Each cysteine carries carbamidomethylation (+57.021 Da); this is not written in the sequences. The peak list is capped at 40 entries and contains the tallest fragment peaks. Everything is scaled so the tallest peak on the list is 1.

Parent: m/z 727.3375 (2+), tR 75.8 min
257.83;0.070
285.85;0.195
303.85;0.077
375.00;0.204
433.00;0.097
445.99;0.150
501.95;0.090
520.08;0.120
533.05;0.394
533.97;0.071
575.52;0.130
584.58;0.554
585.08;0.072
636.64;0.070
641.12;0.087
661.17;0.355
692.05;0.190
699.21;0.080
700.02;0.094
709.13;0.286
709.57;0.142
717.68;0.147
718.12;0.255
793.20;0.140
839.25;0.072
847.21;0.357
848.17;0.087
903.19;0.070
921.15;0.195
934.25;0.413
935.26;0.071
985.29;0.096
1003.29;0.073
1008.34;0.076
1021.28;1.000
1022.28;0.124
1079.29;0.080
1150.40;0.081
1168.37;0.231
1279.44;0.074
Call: DGLFSSWQSAAER
Chance of being right: 0.50
Close rivals: DGIFSSWQSAAER - 0.50
Precursor neutral mass: 1452.660 Da
Peaks accounted for under the best match:
257.83;0.070 = a3
285.85;0.195 = b3
303.85;0.077 = y2
375.00;0.204 = y3
433.00;0.097 = b4
445.99;0.150 = y4
501.95;0.090 = b5-H2O
520.08;0.120 = b5
533.05;0.394 = y5
533.97;0.071 = y5 M+1
575.52;0.130 = ?
584.58;0.554 = y10(2+)
585.08;0.072 = ?
636.64;0.070 = ?
641.12;0.087 = y11(2+)
661.17;0.355 = y6
692.05;0.190 = ?
699.21;0.080 = ?
700.02;0.094 = ?
709.13;0.286 = ?
709.57;0.142 = ?
717.68;0.147 = ?
718.12;0.255 = p-H2O(2+)
793.20;0.140 = b7
839.25;0.072 = ?
847.21;0.357 = y7
848.17;0.087 = y7 M+1
903.19;0.070 = b8-H2O
921.15;0.195 = b8
934.25;0.413 = y8
935.26;0.071 = y8 M+1
985.29;0.096 = ?
1003.29;0.073 = y9-H2O
1008.34;0.076 = b9
1021.28;1.000 = y9
1022.28;0.124 = y9 M+1
1079.29;0.080 = b10
1150.40;0.081 = b11
1168.37;0.231 = y10
1279.44;0.074 = b12

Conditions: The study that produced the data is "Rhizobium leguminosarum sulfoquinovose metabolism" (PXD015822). The biological material was derived from Rhizobium cf. leguminosarum. Experimental condition: material: whole cell lysate; treatment: sulfoquinovose. Proteolysis: trypsin. Acquired on LTQ Orbitrap Elite with CID. The fragment scans are low resolution (about ±0.5 m/z).